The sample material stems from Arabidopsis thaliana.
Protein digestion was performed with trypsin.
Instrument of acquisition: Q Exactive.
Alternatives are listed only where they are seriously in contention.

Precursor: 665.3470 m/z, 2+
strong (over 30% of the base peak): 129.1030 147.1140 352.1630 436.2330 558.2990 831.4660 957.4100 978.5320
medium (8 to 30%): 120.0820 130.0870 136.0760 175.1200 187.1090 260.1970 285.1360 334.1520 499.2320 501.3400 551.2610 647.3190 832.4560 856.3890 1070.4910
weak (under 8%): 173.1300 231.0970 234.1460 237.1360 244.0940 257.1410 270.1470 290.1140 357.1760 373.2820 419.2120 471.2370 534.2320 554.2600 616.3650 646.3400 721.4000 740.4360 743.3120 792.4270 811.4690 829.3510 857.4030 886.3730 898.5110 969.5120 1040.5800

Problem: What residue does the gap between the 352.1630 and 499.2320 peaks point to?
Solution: Observed 147.0690, residue mass 147.0684, matched to phenylalanine (F).

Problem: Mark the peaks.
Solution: 147.11 [y1]; 260.20 [y2]; 373.28 [y3]; 501.34 [y5]; 616.37 [y6]; 831.47 [y8]; 978.53 [y9]; 558.30 [y10^2]; 352.16 [b3]; 499.23 [b4]; 829.35 [b7]; 886.37 [b8]; 957.41 [b9]; 1070.49 [b10]; 129.10 [y1-18]; 130.09 [y1-17]; 334.15 [b3-18]; 187.11 [a2]; 471.24 [a4]; 237.14 [internal-VH]; 244.09 [internal-QD]; 257.14 [internal-HF-28]; 285.14 [internal-HF]; 357.18 [internal-DGAL]; 120.08 [imm. F]

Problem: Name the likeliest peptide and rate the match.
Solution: DVHFSQDGALLK
Posterior probability: 99%
Next best: n/a